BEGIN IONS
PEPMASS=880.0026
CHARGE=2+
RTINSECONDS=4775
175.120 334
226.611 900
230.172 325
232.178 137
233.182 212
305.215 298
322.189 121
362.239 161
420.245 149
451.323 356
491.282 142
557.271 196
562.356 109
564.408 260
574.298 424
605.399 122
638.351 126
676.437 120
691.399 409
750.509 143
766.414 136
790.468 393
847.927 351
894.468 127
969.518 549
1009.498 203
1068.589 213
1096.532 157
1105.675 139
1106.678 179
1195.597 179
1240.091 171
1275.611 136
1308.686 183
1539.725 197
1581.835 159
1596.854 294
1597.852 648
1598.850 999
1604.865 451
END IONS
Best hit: [TMTpro]-GEFQQDSVLK[TMTpro]
Probability: 99%
Other candidates: none
Calculated monoisotopic mass: 1757.9809 Da; Precursor mass error: +5.5 ppm; Share of listed intensity explained: 23%; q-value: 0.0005; Taxon: Mus musculus; Measured neutral mass: 1757.991 Da; Residues whose order the peaks leave open: none
Assignments: intact tag (305.215), b1 (362.239), y1 (451.323), b2 (491.282), y2 (564.408), b3 (638.351), y4 (750.509), b4 (766.414), b5 (894.468), b6 (1009.498), b7 (1096.532), b8 (1195.597), b9 (1308.686)

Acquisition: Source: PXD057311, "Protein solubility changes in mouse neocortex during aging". Sampled organism(s): Mus musculus. Sample details: run type: fraction series; material: neocortex; fraction: basic pH fraction 64. Enzyme: trypsin. Instrument = Orbitrap Exploris 480; fragmentation = HCD.